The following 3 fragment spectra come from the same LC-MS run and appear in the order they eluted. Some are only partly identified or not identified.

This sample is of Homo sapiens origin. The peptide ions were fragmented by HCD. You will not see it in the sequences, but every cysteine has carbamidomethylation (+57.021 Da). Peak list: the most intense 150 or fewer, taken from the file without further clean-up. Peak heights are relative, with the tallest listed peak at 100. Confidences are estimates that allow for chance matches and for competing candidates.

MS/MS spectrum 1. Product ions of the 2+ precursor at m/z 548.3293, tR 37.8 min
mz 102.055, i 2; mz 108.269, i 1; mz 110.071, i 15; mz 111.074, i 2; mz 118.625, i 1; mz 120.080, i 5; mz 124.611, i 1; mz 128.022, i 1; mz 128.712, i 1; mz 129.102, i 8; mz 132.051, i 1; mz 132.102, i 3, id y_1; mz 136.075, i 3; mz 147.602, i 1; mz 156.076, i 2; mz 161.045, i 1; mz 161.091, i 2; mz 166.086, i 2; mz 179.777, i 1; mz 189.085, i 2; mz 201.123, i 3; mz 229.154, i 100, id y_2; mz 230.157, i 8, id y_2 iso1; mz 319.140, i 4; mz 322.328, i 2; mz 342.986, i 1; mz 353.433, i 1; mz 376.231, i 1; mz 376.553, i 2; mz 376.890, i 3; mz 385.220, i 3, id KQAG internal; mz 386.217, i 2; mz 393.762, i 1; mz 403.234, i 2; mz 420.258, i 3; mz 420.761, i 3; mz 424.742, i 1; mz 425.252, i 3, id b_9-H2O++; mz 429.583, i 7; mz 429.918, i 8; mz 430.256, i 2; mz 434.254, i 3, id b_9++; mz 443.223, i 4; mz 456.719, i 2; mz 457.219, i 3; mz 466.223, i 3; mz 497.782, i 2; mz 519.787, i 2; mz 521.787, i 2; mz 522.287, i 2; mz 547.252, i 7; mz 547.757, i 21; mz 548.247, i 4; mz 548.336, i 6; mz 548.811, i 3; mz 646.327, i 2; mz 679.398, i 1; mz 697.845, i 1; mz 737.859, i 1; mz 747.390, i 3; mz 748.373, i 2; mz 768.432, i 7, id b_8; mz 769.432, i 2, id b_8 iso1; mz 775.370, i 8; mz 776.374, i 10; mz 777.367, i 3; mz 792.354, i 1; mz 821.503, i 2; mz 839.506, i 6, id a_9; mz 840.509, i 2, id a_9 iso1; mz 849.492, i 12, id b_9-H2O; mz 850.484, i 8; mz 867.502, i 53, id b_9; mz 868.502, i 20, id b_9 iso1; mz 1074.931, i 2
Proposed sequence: KKQAGPASVPL
Match probability: 45%
Also possible: none in contention

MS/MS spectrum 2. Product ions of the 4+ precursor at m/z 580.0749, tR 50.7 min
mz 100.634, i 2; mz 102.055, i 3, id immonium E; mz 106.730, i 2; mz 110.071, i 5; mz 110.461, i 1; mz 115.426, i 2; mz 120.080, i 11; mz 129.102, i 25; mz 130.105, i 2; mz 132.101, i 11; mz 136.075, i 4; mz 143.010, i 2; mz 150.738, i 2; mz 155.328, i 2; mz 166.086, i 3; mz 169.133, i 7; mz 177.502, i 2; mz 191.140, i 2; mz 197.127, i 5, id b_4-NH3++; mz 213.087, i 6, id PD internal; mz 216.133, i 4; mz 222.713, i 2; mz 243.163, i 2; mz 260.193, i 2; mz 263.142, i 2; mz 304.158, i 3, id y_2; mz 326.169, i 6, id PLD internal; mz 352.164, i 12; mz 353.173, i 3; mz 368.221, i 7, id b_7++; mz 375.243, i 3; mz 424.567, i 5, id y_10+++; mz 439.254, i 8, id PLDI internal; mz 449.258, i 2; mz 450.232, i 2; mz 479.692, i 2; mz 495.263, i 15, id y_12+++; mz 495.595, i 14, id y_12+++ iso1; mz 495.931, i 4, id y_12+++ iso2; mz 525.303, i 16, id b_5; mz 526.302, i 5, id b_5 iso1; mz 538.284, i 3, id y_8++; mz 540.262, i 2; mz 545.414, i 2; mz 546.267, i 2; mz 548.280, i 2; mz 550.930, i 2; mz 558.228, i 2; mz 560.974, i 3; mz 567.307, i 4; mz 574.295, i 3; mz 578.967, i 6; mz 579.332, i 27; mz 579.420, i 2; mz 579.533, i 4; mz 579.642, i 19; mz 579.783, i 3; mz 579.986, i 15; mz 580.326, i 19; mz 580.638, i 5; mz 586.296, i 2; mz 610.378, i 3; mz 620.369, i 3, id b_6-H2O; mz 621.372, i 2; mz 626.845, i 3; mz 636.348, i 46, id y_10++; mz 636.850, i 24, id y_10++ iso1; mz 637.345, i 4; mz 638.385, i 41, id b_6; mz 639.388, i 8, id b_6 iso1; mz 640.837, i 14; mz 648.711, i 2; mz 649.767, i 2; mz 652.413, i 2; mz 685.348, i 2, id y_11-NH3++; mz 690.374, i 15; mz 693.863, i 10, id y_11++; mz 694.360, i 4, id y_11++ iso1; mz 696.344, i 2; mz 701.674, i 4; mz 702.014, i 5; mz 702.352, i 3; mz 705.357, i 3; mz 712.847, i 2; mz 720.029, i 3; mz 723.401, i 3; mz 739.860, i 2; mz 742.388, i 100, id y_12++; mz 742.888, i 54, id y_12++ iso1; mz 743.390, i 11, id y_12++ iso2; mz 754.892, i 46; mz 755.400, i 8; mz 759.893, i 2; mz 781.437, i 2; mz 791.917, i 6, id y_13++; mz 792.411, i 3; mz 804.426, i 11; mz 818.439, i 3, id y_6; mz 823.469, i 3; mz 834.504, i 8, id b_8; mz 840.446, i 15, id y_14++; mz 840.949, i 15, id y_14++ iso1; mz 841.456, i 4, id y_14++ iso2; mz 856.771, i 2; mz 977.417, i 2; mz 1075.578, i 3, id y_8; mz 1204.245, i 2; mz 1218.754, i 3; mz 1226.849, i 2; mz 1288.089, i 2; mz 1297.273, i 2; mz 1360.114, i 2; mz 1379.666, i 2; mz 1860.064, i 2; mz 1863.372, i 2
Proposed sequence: KAPLDIPVPDPVKEKEKEER
Match probability: 90%
Also possible: none in contention

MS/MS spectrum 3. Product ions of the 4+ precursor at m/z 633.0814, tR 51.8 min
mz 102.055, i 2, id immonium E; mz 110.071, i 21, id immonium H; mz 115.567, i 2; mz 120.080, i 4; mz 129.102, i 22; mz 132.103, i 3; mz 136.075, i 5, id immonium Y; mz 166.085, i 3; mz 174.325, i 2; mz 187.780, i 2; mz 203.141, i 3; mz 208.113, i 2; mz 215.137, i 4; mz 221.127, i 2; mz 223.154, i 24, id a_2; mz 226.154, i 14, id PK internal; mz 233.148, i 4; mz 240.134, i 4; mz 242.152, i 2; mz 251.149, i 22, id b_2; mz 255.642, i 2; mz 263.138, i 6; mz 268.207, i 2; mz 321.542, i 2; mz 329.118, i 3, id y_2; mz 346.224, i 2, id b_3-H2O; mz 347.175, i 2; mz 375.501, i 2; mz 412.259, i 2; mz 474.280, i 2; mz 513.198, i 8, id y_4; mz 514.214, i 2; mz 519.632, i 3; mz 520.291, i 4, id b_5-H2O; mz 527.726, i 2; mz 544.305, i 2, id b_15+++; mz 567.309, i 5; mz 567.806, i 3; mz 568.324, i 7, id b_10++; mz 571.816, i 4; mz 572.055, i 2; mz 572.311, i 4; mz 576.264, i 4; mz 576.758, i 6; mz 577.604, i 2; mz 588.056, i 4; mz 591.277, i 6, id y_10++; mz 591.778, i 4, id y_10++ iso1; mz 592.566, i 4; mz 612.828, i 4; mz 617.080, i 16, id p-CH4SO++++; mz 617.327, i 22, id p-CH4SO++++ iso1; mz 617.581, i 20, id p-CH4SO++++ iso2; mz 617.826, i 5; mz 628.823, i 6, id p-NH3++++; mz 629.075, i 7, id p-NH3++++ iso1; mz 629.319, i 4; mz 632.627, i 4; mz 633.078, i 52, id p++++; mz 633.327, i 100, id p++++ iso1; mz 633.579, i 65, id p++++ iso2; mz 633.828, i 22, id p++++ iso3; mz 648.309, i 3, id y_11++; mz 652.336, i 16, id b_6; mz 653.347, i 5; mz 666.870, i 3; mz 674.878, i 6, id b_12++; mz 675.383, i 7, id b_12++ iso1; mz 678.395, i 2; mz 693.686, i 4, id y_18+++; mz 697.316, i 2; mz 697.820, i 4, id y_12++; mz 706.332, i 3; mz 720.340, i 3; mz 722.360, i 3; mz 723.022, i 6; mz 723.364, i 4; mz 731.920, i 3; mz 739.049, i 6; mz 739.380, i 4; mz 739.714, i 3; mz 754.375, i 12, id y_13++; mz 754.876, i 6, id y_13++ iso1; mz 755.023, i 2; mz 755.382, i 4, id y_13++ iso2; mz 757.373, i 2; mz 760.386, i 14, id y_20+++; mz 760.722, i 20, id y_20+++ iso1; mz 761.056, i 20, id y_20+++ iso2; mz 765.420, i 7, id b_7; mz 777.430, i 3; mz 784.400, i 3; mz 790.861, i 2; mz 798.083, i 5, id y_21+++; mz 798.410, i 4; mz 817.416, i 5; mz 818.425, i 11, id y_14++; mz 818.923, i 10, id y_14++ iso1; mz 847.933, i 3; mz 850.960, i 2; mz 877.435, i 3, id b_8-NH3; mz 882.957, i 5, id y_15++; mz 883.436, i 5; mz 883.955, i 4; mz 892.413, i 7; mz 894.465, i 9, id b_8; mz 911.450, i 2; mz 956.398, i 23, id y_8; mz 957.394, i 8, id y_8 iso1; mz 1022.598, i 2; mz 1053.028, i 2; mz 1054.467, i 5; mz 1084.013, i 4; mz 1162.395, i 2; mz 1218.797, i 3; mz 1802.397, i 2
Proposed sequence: HIISSNLEKIVNPKGEEKPSM[Oxidation]Y
Match probability: 99%
Also possible: none in contention